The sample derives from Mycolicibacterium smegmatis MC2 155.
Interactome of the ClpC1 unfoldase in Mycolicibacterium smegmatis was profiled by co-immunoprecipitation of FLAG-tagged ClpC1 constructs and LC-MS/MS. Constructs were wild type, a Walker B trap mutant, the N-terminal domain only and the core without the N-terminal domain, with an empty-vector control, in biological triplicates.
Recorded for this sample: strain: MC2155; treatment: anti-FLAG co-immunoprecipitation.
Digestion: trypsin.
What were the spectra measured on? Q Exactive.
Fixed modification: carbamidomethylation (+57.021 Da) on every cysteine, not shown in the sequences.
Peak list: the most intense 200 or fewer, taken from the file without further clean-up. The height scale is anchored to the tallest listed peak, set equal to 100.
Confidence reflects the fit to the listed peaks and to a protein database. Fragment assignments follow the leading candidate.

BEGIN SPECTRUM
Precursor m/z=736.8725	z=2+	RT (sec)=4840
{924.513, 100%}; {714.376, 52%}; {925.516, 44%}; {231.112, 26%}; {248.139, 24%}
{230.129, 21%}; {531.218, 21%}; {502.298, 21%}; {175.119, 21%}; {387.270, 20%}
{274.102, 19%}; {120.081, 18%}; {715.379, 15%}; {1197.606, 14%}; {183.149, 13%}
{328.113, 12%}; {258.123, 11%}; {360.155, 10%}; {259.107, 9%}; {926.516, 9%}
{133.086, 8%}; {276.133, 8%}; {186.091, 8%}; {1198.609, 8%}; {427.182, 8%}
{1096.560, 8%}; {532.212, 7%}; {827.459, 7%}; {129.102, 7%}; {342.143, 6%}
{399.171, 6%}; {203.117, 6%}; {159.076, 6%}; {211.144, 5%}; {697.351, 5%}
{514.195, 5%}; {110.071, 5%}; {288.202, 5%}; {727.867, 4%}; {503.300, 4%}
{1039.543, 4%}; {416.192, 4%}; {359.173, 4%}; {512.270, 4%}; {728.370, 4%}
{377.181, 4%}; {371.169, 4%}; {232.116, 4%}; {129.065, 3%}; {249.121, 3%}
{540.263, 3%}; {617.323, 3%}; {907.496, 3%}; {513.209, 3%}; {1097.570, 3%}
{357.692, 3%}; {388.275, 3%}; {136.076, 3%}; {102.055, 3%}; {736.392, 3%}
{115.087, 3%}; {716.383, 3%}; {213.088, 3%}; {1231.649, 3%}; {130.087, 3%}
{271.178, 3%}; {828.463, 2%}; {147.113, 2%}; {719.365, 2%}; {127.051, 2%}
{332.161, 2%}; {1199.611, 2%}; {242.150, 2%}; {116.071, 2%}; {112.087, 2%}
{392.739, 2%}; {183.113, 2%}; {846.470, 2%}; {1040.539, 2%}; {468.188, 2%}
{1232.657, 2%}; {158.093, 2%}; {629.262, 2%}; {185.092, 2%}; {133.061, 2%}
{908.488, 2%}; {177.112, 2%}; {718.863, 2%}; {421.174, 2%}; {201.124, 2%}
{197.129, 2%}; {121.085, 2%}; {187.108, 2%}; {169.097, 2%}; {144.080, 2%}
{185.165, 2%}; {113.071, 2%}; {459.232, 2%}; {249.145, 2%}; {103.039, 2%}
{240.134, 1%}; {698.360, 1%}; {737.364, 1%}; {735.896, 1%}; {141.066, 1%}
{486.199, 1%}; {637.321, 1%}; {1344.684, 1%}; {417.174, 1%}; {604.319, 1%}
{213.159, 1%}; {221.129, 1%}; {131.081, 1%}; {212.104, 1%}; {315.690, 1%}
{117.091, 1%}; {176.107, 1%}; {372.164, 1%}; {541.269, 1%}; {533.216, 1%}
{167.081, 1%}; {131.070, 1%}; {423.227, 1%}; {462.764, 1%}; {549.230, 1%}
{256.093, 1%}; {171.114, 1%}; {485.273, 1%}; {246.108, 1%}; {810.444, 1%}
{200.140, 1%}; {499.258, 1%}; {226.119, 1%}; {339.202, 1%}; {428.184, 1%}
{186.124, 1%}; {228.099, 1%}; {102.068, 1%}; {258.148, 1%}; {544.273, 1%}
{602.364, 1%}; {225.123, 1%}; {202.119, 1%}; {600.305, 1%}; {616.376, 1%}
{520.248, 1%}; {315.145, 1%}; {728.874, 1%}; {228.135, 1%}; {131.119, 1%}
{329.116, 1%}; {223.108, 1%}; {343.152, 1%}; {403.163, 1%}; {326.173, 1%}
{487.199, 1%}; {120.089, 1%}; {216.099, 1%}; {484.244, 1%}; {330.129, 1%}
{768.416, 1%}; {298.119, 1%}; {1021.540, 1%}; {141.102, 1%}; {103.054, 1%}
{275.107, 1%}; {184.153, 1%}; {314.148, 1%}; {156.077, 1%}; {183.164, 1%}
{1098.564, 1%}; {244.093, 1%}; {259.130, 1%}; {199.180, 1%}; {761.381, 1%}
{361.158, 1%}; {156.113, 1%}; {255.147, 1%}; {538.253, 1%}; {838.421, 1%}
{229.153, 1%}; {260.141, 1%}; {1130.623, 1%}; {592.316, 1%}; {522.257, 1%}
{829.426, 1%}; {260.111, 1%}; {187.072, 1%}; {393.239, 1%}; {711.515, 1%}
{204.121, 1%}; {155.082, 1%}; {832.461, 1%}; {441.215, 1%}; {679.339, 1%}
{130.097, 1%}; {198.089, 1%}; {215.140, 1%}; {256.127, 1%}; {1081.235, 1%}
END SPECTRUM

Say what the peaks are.
924.513	y8
714.376	y6
925.516	y8+i
231.112	int(FT-H2O)
248.139	a2
531.218	b5-H2O
502.298	y4
175.119	y1
387.270	y3
274.102	int(TGD)
120.081	Imm-F
715.379	y6+i
1197.606	y11
183.149	int(PL-CO)
328.113	int(PDD)
258.123	b2-H2O
360.155	b3-NH3
259.107	b2-NH3
926.516	y8+2i
276.133	b2
1198.609	y11+i
427.182	int(PDDV)
1096.560	y10
827.459	y7
159.076	int(TG)
211.144	int(PL)
697.351	y6-NH3
288.202	y2
727.867	p-H2O²⁺
503.300	y4+i
1039.543	y9
416.192	b4-H2O
359.173	b3-H2O
728.370	p-H2O²⁺+i
377.181	b3
232.116	int(FT-H2O)+i
249.121	int(FT)
540.263	int(PDDVL)
617.323	y5
1097.570	y10+i
357.692	y6²⁺
388.275	y3+i
716.383	y6+2i
213.088	int(DP)
271.178	y2-NH3
828.463	y7+i
1199.611	y11+2i
112.087	Imm-R-NH3
1040.539	y9+i
158.093	y1-NH3
185.092	int(DP-CO)
421.174	int(FTGD)
121.085	Imm-F+i
185.165	int(VL-CO)
698.360	y6-NH3+i
141.066	int(TG-H2O)
637.321	int(PLPDDV)
1344.684	y12
417.174	b4-NH3
213.159	int(VL)
221.129	int(FT-CO)
131.081	int(TG-CO)
541.269	int(PDDVL)+i
462.764	y8²⁺
549.230	b5
256.093	int(TGD-H2O)
485.273	y4-NH3
428.184	int(PDDV)+i
728.874	p-H2O²⁺+2i
329.116	int(PDD)+i
326.173	int(DPL)
330.129	int(DDV)
275.107	int(TGD)+i
184.153	int(PL-CO)+i
1098.564	y10+2i
361.158	b3-NH3+i
538.253	int(PLPDD)
260.111	b2-NH3+i

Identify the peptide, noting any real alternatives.
1. QFTGDPLPDDVLR 0.99